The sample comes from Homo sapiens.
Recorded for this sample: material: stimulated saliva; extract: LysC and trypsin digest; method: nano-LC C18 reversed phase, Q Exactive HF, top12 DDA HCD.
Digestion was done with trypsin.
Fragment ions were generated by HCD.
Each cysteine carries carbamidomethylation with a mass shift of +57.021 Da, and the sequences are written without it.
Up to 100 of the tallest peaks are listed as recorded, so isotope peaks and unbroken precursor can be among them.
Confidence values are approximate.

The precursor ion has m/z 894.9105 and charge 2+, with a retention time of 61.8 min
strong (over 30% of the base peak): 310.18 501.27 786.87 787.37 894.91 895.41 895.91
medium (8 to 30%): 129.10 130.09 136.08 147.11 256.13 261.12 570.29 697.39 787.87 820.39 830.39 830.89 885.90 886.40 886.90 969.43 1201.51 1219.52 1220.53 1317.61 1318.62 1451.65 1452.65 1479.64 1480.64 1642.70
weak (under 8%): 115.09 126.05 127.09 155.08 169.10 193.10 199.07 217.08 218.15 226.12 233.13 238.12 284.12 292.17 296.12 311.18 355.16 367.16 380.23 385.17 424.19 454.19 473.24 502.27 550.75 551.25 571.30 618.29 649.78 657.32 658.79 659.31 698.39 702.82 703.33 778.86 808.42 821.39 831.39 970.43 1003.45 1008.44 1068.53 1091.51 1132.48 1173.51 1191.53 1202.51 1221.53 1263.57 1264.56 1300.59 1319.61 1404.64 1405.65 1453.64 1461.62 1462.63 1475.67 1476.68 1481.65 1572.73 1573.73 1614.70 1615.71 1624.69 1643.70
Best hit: Q[Deamidated]SPASPERDYSPYYK, very strong, 99%
PTMs: deamidation on Q1
Precursor error: +3.5 ppm
Explained intensity: 88%
Source protein: Keratin, type I cytoskeletal 13 (KRT13, P13646)
Protein positions: 143-157
Species: Homo sapiens
Order taken from the database: P6-E7, R8-D9
Peak annotations:
y1-18: 129.10
y1-17: 130.09
imm. Y: 136.08
y1: 147.11
internal-PA: 169.10
b2-18: 199.07
b2: 217.08
internal-PY-28: 233.13
internal-SPA-18: 238.12
internal-SPA: 256.13
internal-PY: 261.12
y2-18: 292.17
b3-18: 296.12
y2: 310.18
y2 iso1: 311.18
b4-18: 367.16
b4: 385.17
internal-PYY: 424.19
b5-18: 454.19
y3: 473.24
y4: 570.29
y4 iso1: 571.30
b12-18(2+): 649.78
y5: 657.32
b12(2+): 658.79
y10(2+): 659.31
y11(2+): 702.82
y11(2+) iso1: 703.33
y13(2+): 786.87
y13(2+) iso1: 787.37
y13(2+) iso2: 787.87
y6: 820.39
y6 iso1: 821.39
y14(2+): 830.39
y14(2+) iso1: 830.89
y14(2+) iso2: 831.39
parent-18(2+): 885.90
parent-18(2+) iso1: 886.40
parent-18(2+) iso2: 886.90
parent(2+): 894.91
parent(2+) iso1: 895.41
parent(2+) iso2: 895.91
b9: 969.43
b9 iso1: 970.43
y8: 1091.51
b10: 1132.48
a11: 1191.53
b11-18: 1201.51
b11-18 iso1: 1202.51
b11: 1219.52
b11 iso1: 1220.53
b11 iso2: 1221.53
y10-17: 1300.59
y10: 1317.61
y10 iso1: 1318.62
y10 iso2: 1319.61
y11: 1404.64
y11 iso1: 1405.65
a13: 1451.65
a13 iso1: 1452.65
a13 iso2: 1453.64
b13-18: 1461.62
b13-18 iso1: 1462.63
y12: 1475.67
y12 iso1: 1476.68
b13: 1479.64
b13 iso1: 1480.64
b13 iso2: 1481.65
y13: 1572.73
y13 iso1: 1573.73
a14: 1614.70
a14 iso1: 1615.71
b14-18: 1624.69
b14: 1642.70
b14 iso1: 1643.70